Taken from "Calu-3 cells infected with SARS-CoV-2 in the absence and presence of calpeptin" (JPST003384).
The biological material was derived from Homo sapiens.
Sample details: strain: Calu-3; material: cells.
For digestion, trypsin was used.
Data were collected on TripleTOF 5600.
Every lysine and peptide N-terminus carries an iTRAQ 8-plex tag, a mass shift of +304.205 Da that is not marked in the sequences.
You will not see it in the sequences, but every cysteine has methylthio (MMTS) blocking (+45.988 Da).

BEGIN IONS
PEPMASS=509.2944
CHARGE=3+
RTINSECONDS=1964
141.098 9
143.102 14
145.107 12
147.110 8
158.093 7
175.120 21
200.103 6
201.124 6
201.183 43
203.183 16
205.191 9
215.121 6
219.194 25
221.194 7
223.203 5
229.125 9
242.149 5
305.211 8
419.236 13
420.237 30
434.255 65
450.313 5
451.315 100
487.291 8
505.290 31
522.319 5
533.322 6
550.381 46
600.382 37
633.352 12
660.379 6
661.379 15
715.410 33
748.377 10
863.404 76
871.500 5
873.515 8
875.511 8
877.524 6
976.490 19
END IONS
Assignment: EAQDDLVK
Confidence in the match: high
Precursor error: +0.3 ppm
Bond coverage: 7 of 7
Species: Homo sapiens
Order not shown by the fragments: none
Matched peaks:
  451.32 y1
  550.38 y2
  434.26 b1
  505.29 b2
  633.35 b3
  748.38 b4
  863.40 b5
  976.49 b6
  875.51 y5-H2O
  200.10 internal AQ
  305.21 tag ion